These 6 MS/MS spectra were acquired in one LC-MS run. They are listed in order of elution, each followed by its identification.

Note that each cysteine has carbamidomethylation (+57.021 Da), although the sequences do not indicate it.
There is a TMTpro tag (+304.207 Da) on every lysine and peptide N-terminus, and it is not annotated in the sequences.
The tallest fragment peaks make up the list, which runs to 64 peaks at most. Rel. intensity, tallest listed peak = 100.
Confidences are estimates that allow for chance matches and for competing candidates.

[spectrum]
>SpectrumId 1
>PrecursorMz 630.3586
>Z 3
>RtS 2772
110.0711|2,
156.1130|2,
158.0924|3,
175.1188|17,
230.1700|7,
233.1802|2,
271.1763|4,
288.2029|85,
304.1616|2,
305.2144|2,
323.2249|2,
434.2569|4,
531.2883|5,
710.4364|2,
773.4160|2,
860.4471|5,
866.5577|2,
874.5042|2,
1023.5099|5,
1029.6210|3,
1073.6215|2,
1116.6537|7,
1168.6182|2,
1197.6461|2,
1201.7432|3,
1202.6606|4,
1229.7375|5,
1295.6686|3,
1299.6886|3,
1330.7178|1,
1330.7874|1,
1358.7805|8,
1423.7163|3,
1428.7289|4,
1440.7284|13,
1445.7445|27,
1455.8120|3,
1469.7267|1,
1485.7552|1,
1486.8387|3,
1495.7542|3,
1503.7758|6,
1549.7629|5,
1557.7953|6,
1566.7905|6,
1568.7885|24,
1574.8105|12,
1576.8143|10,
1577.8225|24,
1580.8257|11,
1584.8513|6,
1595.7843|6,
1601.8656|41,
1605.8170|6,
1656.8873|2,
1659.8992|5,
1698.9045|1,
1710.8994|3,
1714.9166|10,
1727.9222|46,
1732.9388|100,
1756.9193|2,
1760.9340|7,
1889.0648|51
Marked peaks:
y1 175.12
y2 288.20
y4 531.29
y6 773.42
y7 860.45
y8 1023.51
y9 1455.81
b1 434.26
b2 866.56
b3 1029.62
b4 1116.65
b5 1229.74
b6 1358.78
b7 1486.84
b8 1601.87
y1-NH3 158.09
y2-NH3 271.18
b8-NH3 1584.85
a5 1201.74
a6 1330.79
p 1889.06
tag ion 305.21
Plausible peptides:
1. EKYSLEQDIR (confidence 99%)
Mods: only the fixed ones
Precursor mass error: -0.6 ppm
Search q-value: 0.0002
Measured neutral mass: 1888.054 Da

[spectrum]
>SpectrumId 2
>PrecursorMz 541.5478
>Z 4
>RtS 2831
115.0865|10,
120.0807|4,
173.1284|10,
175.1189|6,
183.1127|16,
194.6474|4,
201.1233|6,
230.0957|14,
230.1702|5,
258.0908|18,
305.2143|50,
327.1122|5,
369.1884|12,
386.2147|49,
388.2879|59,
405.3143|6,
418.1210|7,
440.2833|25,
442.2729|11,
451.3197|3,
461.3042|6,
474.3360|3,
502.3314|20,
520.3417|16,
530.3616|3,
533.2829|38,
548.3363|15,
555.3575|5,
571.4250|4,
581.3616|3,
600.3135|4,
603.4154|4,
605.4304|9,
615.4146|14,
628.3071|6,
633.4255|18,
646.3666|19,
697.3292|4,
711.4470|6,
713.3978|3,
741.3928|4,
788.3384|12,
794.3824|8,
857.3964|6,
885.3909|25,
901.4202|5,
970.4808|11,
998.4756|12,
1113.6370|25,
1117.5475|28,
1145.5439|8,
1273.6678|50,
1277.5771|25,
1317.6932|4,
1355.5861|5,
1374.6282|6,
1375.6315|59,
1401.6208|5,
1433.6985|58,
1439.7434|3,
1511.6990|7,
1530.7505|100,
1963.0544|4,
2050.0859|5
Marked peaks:
y1 175.12
y4 386.21
y5 533.28
y6 646.37
y4-NH3 369.19
immonium F 120.08
tag ion 305.21
Plausible peptides:
1. LSKPCCYIFPGGR (confidence 90%)
Mods: only the fixed ones
Precursor mass error: -0.2 ppm
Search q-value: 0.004
Measured neutral mass: 2162.162 Da

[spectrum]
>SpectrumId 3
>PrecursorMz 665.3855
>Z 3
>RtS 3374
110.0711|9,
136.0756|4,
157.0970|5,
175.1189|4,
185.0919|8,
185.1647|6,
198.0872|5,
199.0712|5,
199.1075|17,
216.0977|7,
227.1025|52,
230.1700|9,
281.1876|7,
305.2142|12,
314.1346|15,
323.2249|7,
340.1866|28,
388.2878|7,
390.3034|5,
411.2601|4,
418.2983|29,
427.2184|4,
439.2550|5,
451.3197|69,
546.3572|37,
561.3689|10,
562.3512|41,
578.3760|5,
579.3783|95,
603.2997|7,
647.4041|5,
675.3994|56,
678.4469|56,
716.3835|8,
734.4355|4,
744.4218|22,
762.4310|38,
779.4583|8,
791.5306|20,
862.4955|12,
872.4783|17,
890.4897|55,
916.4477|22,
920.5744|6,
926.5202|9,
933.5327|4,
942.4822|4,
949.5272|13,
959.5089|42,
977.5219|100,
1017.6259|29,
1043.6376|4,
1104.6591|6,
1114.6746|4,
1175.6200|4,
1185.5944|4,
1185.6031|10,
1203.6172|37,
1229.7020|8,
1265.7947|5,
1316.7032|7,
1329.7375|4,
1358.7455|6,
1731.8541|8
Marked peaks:
y1 451.32
y2 579.38
y3 678.45
y4 791.53
y5 920.57
y6 1017.63
y7 1104.66
b1 418.30
b2 546.36
b3 675.40
b4 762.43
b5 890.49
b6 977.52
b8 1203.62
b9 1316.70
y2-H2O 561.37
y2-NH3 562.35
y10-NH3 2+ 716.38
b4-H2O 744.42
b5-H2O 872.48
b6-H2O 959.51
b8-H2O 1185.60
a1 390.30
a3 647.40
a4 734.44
a5 862.50
a6 949.53
a8 1175.62
internal SP-CO 157.10
internal SP 185.09
internal SQ-H2O 198.09
internal PE-CO 199.11
internal SQ 216.10
internal PE 227.10
internal SPE 314.13
internal PEL 340.19
internal SPEL 427.22
internal PELV 439.26
tag ion 305.21
Plausible peptides:
1. LQESQSPELVQK (confidence 99%)
Mods: only the fixed ones
Precursor mass error: +0.3 ppm
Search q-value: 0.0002
Measured neutral mass: 1993.135 Da

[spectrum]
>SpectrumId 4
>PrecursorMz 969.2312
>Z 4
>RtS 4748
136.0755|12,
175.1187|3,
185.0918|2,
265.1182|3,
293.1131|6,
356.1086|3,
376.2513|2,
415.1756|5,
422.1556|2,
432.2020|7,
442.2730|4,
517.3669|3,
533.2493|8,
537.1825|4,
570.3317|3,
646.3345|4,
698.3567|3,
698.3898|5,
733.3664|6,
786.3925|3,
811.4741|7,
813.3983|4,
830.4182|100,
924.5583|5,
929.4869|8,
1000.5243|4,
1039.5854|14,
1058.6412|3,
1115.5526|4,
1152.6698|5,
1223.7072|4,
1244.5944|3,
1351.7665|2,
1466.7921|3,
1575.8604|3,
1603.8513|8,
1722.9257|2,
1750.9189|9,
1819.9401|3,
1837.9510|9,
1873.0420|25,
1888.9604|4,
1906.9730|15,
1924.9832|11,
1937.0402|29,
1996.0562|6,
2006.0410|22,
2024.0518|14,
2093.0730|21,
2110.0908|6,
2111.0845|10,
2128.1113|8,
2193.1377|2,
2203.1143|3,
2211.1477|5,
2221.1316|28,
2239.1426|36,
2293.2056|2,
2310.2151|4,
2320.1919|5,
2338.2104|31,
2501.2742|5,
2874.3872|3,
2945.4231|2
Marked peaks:
y1 175.12
y3 432.20
y4 533.25
y5 646.33
y6 733.37
y7 830.42
y8 929.49
y9 1000.52
y10 1115.55
y11 1244.59
b1 442.27
b2 570.33
b3 698.39
b4 811.47
b5 924.56
b6 1039.59
b7 1152.67
b8 1223.71
b9 1351.77
b10 1466.79
b11 1603.85
b12 1750.92
b13 1837.95
b14 1924.98
b15 2024.05
b16 2111.08
b17 2239.14
b18 2338.21
b19 2501.27
b22 2874.39
b23 2945.42
y3-NH3 415.18
y7-NH3 813.40
b13-H2O 1819.94
b14-H2O 1906.97
b15-H2O 2006.04
b16-H2O 2093.07
b17-H2O 2221.13
b18-H2O 2320.19
a11 1575.86
a12 1722.93
a15 1996.06
a17 2211.15
a18 2310.22
internal PS 185.09
internal YE-CO 265.12
internal YE 293.11
internal YEE 422.16
internal YEED 537.18
immonium Y 136.08
Plausible peptides:
1. HQQLLDLAQDHFSSVSQVYEEDAVPSITPCR (confidence 99%)
Mods: only the fixed ones
Precursor mass error: -0.2 ppm
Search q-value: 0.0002
Measured neutral mass: 3872.896 Da

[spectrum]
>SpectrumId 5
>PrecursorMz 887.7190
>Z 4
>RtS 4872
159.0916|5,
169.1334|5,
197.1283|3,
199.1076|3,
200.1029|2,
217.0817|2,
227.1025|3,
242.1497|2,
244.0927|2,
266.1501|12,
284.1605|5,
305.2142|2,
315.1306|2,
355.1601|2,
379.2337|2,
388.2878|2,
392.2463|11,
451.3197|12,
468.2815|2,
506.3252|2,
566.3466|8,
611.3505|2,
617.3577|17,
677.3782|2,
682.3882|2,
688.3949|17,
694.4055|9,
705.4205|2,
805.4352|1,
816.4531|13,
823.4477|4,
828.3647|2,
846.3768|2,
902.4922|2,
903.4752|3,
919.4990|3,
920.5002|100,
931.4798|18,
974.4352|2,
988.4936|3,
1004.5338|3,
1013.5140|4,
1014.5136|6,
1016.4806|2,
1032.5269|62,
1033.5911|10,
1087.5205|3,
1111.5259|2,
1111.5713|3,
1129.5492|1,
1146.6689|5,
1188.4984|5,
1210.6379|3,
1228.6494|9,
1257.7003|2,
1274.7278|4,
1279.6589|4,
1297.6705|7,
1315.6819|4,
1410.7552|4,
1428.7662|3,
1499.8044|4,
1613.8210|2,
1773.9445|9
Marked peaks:
y1 451.32
y2 566.35
y3 694.41
y4 823.45
y5 920.50
y6 1033.59
y7 1146.67
y8 1274.73
b1 392.25
b3 617.36
b4 688.39
b5 816.45
b6 931.48
b7 1032.53
b9 1228.65
b10 1315.68
b11 1428.77
b12 1499.80
y3-NH3 677.38
y4-H2O 805.44
y5-H2O 902.49
y5-NH3 903.48
y8-NH3 1257.70
b7-H2O 1014.51
b8-H2O 1111.57
b9-H2O 1210.64
b10-H2O 1297.67
b11-H2O 1410.76
a7 1004.53
internal PV-CO 169.13
internal PV 197.13
internal TP 199.11
internal QA 200.10
internal DT 217.08
internal PE 227.10
internal IQ 242.15
internal QD 244.09
internal PVS-H2O 266.15
internal PVS 284.16
internal AQD 315.13
internal PEQ 355.16
internal PVSIA 468.28
tag ion 305.21
Plausible peptides:
1. SPQAQDTPVSIAGGQTGCTIQLLPEQDK (confidence 99%)
Mods: only the fixed ones
Precursor mass error: -0.5 ppm
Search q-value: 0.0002
Measured neutral mass: 3546.847 Da

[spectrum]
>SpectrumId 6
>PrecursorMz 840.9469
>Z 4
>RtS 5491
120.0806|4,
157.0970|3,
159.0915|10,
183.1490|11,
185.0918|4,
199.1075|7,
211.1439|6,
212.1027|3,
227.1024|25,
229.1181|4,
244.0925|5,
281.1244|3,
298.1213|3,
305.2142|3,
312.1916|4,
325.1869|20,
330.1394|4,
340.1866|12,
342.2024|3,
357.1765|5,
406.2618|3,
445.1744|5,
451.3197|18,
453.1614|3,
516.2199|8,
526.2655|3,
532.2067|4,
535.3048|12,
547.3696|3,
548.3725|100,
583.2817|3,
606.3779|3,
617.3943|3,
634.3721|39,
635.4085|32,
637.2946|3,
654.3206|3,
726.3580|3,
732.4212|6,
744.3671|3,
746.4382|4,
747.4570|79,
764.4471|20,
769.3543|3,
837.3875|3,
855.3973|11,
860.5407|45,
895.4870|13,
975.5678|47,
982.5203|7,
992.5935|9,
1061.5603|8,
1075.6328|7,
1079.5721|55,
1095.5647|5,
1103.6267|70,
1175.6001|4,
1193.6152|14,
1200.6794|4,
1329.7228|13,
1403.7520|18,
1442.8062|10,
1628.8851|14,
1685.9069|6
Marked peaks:
y1 451.32
y2 548.37
y3 635.41
y4 764.45
y5 895.49
y6 982.52
y7 1079.57
y8 1193.62
y10 1403.75
b1 406.26
b2 535.30
b3 634.37
b4 747.46
b5 860.54
b6 975.57
b7 1103.63
b8 1200.68
b9 1329.72
b10 1442.81
b11 1628.89
b12 1685.91
y3-H2O 617.39
y4-H2O 746.44
y7-H2O 1061.56
y8-H2O 1175.60
a3 606.38
a7 1075.63
internal PS-CO 157.10
internal PI-CO 183.15
internal PS 185.09
internal PE-CO 199.11
internal PI 211.14
internal NP 212.10
internal PE 227.10
internal EV 229.12
internal DQ 244.09
internal PIN 325.19
internal GSGQ 330.14
internal PEI 340.19
internal EVL 342.20
internal LDQ 357.18
internal PSME 445.17
internal PEIW 526.27
internal PSMES 532.21
immonium W 159.09
tag ion 305.21
Plausible peptides:
1. TEVLLDQPEIWGSGQPINPSMESPK (confidence 99%)
Mods: only the fixed ones
Precursor mass error: +0.5 ppm
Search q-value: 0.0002
Measured neutral mass: 3359.758 Da

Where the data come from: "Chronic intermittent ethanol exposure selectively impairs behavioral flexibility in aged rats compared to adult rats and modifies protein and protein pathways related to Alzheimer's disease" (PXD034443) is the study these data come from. Sample species: Rattus norvegicus. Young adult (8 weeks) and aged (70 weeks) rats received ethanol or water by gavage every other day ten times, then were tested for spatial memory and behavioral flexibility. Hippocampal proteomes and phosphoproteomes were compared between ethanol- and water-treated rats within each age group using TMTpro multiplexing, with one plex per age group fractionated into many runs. Proteins were digested with trypsin. Instrument = Q Exactive HF.